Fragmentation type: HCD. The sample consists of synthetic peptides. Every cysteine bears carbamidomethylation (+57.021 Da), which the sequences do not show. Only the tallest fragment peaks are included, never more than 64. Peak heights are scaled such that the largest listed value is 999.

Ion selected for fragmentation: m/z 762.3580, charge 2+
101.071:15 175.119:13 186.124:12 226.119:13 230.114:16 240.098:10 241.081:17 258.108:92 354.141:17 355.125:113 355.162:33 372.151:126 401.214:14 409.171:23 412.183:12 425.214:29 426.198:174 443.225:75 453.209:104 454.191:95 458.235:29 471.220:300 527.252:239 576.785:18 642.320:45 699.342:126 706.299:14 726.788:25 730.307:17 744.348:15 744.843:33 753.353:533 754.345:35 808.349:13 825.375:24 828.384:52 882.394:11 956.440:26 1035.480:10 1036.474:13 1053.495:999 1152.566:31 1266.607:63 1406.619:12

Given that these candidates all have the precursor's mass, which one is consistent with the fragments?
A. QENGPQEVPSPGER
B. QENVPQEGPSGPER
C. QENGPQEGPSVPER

(B)

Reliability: 0.99
Fragment ions:
- a(1), 101.071
- y(1), 175.119
- int PQ, 226.119
- a(2), 230.114
- b(2)-H2O, 240.098
- b(2)-NH3, 241.081
- b(2), 258.108
- b(3)-H2O, 354.141
- b(3)-NH3, 355.125
- int PQE, 355.162
- b(3), 372.151
- y(3), 401.214
- int PQEG, 412.183
- a(4), 443.225
- b(4)-H2O, 453.209
- b(4)-NH3, 454.191
- y(4), 458.235
- b(4), 471.220
- y(10)^2, 527.252
- y(11)^2, 576.785
- y(6), 642.320
- y(7), 699.342
- parent-H2O^2, 753.353
- b(7)-NH3, 808.349
- b(7), 825.375
- y(8), 828.384
- b(8), 882.394
- y(9), 956.440
- y(10)-H2O, 1035.480
- y(10)-NH3, 1036.474
- y(10), 1053.495
- y(11), 1152.566
- y(12), 1266.607